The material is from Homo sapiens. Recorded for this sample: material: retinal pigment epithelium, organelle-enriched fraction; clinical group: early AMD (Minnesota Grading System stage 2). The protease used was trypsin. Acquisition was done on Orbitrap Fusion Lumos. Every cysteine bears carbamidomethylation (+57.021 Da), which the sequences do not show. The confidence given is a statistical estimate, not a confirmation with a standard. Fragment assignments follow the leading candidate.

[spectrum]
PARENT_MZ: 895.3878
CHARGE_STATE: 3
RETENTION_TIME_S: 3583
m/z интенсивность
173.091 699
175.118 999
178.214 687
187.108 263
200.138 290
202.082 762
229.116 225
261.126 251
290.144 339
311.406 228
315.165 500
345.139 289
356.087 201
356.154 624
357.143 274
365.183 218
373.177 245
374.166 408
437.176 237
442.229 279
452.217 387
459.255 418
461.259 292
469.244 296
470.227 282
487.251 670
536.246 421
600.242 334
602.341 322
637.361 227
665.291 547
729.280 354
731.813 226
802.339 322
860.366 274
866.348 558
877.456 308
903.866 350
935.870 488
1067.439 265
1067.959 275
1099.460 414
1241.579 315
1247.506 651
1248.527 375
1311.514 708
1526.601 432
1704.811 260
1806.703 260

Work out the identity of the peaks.
173.091: b2 | 175.118: y1 | 187.108: internal VS | 202.082: internal SN | 229.116: internal ID | 290.144: y2 | 315.165: internal SNI | 345.139: internal SAAD | 356.154: b4-18 | 357.143: b4-17 | 374.166: b4 | 437.176: y3 | 459.255: a5 | 469.244: b5-18 | 470.227: b5-17 | 487.251: b5 | 536.246: y4-64 | 600.242: y4 | 665.291: y5-64 | 729.280: y5 | 866.348: y6 | 903.866: y16-64^2 | 935.870: y16^2 | 1099.460: y19^2 | 1247.506: y10-64 | 1311.514: y10 | 1526.601: y12

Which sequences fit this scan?
TASNIIDVSAADSQGMEQHEYM(ox)DR
Certainty: secure, 99%

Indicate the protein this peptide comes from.
Ragulator complex protein LAMTOR1 (LAMTOR1, Q6IAA8), residues 61 to 84.

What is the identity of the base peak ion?
It is y1 at m/z 175.118: the last residue (R), charge 1+.